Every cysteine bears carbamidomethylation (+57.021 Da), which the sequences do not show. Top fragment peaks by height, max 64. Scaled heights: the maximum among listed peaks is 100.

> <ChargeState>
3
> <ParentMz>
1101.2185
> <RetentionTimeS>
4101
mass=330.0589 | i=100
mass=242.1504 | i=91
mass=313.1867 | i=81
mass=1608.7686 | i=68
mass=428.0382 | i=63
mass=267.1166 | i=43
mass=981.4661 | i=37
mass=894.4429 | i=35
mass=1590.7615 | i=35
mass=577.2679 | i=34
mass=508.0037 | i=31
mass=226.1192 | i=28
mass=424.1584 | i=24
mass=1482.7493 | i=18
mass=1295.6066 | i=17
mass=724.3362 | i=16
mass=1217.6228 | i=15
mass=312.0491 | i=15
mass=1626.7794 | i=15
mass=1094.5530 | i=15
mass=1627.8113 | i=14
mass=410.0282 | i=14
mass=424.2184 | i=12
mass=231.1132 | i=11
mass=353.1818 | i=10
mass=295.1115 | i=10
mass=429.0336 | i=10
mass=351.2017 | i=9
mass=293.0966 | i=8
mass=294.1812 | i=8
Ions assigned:
577.2679 → y7
724.3362 → y8 +F
894.4429 → y10 +GL
981.4661 → y11 +S
1094.5530 → y12 +L
242.1504 → b2 +IQ
313.1867 → b3 +A
1608.7686 → y18-H3PO4
1217.6228 → y26-H3PO4 2+
Assignment: IQALESQVSQLQAAKPSS(ph)GGFLSGLFGGGGSSR [35%] / IQALESQVSQLQAAKPS(ph)SGGFLSGLFGGGGSSR [35%] / IQALESQVS(ph)QLQAAKPSSGGFLSGLFGGGGSSR [15%] / something else [15%]
Measured neutral mass: 3300.634 Da

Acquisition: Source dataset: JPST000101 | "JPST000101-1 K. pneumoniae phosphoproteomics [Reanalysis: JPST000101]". The origin of the sample is Klebsiella pneumoniae. For digestion, trypsin was used. The spectra were recorded on TripleTOF 5600.